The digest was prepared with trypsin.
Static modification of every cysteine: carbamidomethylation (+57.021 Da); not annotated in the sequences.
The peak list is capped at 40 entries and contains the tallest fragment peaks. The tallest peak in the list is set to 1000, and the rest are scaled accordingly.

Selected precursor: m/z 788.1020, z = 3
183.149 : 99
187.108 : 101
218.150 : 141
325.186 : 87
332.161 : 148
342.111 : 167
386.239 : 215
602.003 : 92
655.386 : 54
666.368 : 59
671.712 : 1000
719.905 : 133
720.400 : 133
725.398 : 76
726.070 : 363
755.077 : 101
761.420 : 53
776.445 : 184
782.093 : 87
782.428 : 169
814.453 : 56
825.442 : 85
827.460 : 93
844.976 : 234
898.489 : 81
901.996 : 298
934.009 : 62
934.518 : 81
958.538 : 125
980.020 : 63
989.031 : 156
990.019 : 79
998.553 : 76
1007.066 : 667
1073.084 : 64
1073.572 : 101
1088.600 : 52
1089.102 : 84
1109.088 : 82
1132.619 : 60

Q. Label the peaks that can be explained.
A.
- 187.11: b2
- 218.15: y2
- 325.19: internal PIN
- 332.16: b3-18
- 386.24: y4
- 655.39: y13^2
- 671.71: y19^3
- 719.91: y14^2
- 720.40: y14^2+i
- 726.07: y20^3
- 755.08: y21^3
- 776.45: y15^2
- 782.09: p-18^3
- 782.43: p-17^3
- 827.46: y9
- 844.98: y16^2
- 902.00: y17^2
- 958.54: y18^2
- 980.02: b18-18^2
- 989.03: b18^2
- 998.55: y19-17^2
- 1007.07: y19^2
- 1073.08: b20^2
- 1088.60: y20^2
- 1089.10: y20^2+i

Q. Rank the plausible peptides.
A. VSYPINHIENIVRPVSSAPAAK
P(correct): 0.99
Alternative assignments: none in contention